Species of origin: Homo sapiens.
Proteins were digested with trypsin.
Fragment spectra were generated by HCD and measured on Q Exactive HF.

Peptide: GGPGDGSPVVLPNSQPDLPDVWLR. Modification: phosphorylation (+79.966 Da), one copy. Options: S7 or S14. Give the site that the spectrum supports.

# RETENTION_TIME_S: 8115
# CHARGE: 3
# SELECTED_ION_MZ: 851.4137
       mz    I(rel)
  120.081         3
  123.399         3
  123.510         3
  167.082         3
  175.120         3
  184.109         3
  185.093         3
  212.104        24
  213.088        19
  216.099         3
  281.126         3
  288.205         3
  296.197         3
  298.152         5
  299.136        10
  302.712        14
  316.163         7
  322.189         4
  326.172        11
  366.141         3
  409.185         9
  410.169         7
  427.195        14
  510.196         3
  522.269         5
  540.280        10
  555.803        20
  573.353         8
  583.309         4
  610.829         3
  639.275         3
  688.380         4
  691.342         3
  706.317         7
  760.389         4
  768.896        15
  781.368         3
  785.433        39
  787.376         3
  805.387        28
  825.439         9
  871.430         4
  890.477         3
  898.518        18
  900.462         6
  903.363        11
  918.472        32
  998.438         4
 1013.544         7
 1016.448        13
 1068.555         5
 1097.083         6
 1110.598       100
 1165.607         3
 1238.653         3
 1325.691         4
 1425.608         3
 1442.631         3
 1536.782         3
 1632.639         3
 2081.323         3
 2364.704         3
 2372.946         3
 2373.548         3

Compatible with y13++ at 768.896, b10 at 903.363 and b11 at 1016.448: S7. Not compatible: S14. The location is S7: GGPGDGS[Phospho]PVVLPNSQPDLPDVWLR.

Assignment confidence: 0.99
Identified fragments: 175.120 is y1; 184.109 is a3; 185.093 is int PD-CO; 212.104 is b3; 213.088 is int PD; 216.099 is int SQ; 281.126 is int PNS-H2O; 288.205 is y2; 296.197 is int PVV; 299.136 is int PNS; 326.172 is int PDL; 366.141 is b5-H2O; 427.195 is int PNSQ; 510.196 is b7-H3PO4; 555.803 is y9++; 573.353 is y4; 610.829 is y10-H2O++; 639.275 is int PNSQPD; 688.380 is y5; 706.317 is b9-H3PO4; 760.389 is y13-NH3++; 768.896 is y13++; 785.433 is y6; 805.387 is b10-H3PO4; 825.439 is y14++; 898.518 is y7; 903.363 is b10; 918.472 is b11-H3PO4; 998.438 is b11-H2O; 1013.544 is y8; 1016.448 is b11; 1110.598 is y9; 1238.653 is y10; 1325.691 is y11; 1425.608 is b15-NH3; 1442.631 is b15; 1536.782 is y13